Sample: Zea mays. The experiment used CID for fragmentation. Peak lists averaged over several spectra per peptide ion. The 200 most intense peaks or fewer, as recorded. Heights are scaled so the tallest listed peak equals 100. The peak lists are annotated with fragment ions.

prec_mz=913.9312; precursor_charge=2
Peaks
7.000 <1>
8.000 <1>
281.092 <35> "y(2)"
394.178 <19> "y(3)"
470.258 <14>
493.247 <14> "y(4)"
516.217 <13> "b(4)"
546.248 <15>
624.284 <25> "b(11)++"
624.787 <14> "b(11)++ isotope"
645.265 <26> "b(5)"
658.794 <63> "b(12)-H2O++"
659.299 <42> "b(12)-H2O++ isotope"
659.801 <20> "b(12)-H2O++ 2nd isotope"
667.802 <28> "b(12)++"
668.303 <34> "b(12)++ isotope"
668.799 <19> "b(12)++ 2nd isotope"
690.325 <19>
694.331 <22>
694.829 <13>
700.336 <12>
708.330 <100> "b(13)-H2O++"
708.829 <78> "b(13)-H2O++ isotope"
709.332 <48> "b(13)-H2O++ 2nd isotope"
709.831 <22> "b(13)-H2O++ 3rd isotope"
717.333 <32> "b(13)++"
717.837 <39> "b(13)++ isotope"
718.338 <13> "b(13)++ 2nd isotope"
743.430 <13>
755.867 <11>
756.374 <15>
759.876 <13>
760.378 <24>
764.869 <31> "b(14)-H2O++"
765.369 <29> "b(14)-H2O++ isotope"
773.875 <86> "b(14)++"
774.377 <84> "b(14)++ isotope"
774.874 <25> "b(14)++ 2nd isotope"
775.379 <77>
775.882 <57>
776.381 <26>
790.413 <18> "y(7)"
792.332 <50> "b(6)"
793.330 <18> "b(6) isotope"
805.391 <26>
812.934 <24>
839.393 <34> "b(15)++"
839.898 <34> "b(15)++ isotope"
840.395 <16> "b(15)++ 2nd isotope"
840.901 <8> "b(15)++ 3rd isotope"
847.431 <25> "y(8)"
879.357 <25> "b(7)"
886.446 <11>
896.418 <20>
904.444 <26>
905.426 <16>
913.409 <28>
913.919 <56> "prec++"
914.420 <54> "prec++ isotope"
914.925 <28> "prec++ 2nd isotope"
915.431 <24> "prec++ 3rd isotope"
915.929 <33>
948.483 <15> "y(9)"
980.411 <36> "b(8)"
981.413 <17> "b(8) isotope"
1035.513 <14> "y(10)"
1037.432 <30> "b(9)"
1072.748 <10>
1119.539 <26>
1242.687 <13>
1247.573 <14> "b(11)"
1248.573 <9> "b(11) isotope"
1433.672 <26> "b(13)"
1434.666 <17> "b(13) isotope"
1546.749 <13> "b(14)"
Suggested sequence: KEEEEFSTGPLSVLMM, probability 99%
Modified residues: none
Chemical formula: C79H127N17O28S2
Calculated mass: 1825.8478 Da
Order taken from the database: K1-E4, P10-L11